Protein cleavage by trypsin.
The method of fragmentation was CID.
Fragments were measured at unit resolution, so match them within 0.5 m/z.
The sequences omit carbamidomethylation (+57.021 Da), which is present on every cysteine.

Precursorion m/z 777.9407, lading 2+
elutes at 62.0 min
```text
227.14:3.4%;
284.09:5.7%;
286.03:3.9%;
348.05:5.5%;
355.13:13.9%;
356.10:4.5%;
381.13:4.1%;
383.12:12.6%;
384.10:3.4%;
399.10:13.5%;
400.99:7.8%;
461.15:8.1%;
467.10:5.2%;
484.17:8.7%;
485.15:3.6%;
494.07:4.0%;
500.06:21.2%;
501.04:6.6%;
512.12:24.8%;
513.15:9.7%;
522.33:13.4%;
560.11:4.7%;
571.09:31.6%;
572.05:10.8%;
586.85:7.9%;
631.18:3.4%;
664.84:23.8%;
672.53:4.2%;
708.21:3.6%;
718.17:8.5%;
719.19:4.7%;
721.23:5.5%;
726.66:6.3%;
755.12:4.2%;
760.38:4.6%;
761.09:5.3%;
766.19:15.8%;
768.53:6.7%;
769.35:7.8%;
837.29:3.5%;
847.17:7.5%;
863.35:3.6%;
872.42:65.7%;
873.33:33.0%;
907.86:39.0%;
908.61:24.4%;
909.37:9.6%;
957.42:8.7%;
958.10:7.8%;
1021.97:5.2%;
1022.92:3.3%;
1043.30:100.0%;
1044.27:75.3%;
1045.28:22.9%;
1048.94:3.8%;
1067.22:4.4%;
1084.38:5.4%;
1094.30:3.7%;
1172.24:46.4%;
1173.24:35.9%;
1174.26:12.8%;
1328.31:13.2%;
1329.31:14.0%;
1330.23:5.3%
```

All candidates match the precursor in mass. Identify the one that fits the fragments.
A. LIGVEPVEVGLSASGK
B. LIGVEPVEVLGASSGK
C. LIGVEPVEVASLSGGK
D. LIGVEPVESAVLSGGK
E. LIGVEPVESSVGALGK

It is D, LIGVEPVESAVLSGGK. Tally of matched b and y ions: 15 for A, 15 for B, 18 for C, 20 for D and 16 for E.

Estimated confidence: high
Assignments:
y11	1043.30
y11 isotope	1044.27
y12	1172.24
y12 isotope	1173.24
b5	512.12
y14^2+	664.84
a4	355.13
y11^2+	522.33
y14	1328.31
b4	383.12
b5 isotope	513.15
a5	484.17
y8	718.17
y5	461.15
y12^2+	586.85
y9	847.17
b3	284.09
y4	348.05
y15^2+	721.23
y6	560.11
y8 isotope	719.19
b5-H2O	494.07
b11	1094.30
b7	708.21
b8	837.29
y7	631.18
b2	227.14
b4 isotope	384.10